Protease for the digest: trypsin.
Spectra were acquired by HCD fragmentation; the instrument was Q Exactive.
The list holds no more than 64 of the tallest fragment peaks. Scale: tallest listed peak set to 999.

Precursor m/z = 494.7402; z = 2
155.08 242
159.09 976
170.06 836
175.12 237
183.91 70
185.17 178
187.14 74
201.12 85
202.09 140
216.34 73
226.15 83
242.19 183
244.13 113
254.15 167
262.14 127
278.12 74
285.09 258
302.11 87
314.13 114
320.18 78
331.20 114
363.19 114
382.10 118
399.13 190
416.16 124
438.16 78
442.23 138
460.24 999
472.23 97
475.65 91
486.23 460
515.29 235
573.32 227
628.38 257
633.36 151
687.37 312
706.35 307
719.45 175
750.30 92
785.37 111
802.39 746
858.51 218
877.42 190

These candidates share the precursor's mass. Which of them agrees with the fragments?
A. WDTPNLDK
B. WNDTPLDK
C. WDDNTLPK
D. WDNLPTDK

Answer: D

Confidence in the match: high
Identified fragments:
- 262.14: y2
- 363.19: y3
- 460.24: y4
- 573.32: y5
- 687.37: y6
- 802.39: y7
- 302.11: b2
- 416.16: b3
- 244.13: y2-H2O
- 442.23: y4-H2O
- 785.37: y7-NH3
- 399.13: b3-NH3
- 486.23: p-NH3^2
- 314.13: int(PTD)
- 159.09: Imm-W